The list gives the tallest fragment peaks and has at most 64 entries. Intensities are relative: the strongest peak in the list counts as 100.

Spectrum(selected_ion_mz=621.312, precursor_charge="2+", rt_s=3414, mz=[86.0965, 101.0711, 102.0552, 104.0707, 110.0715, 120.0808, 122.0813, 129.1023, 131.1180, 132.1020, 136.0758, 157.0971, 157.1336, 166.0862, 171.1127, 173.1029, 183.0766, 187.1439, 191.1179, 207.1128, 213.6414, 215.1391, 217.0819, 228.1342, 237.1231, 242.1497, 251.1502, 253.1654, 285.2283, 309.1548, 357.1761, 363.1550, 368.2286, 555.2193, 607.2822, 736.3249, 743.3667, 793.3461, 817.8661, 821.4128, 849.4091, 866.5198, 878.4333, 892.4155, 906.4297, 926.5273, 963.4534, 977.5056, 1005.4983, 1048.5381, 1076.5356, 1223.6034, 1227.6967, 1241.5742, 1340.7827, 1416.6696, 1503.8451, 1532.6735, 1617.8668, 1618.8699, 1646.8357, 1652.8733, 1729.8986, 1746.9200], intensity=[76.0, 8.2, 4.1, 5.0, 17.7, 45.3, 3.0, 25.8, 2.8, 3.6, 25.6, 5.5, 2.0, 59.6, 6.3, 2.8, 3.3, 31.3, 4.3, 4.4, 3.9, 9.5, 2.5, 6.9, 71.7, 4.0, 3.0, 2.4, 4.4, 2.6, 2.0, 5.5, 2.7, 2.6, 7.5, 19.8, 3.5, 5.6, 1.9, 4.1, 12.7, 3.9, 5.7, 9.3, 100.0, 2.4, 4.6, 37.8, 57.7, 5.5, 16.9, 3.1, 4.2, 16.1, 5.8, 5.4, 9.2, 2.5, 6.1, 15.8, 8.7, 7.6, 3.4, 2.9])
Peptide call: YARTDEIGVAF
ID confidence: 99%
Modifications: none | Molecular formula: C56H84N14O18 | Backbone bonds with an ion: 6 of 10 | Observed mass: 1240.609 Da | Residues whose order the peaks leave open: Y1-D5
Labelled peaks:
906.4297  b8
86.0965  immonium L/I
237.1231  y2
166.0862  y1
1005.4983  b9
120.0808  immonium F
977.5056  a9
129.1023  internal GV-CO
136.0758  immonium Y
736.3249  b6
1076.5356  b10
849.4091  b7
607.2822  b5
228.1342  internal GVA
171.1127  internal IG
878.4333  a8
157.0971  internal GV
1048.5381  a10
207.1128  a2
821.4128  a7
102.0552  immonium E
217.0819  internal TD

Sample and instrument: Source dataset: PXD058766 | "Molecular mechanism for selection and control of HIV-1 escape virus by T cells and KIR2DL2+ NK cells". Species listed for the study: Homo sapiens and Human immunodeficiency virus 1. Recorded for this sample: strain: CD4.221-C*12:02; material: B lymphoblastoid cells; treatment: HIV-1 NL4-3 PolV472A infection; genotype: virus Pol V472A mutant; time: 3 days post infection; extract: HLA class I peptides (W6/32 immunoprecipitation); fraction: odd fraction pool. A protease was not used on the sample before the peptides were measured. What were the spectra measured on? Q Exactive HF.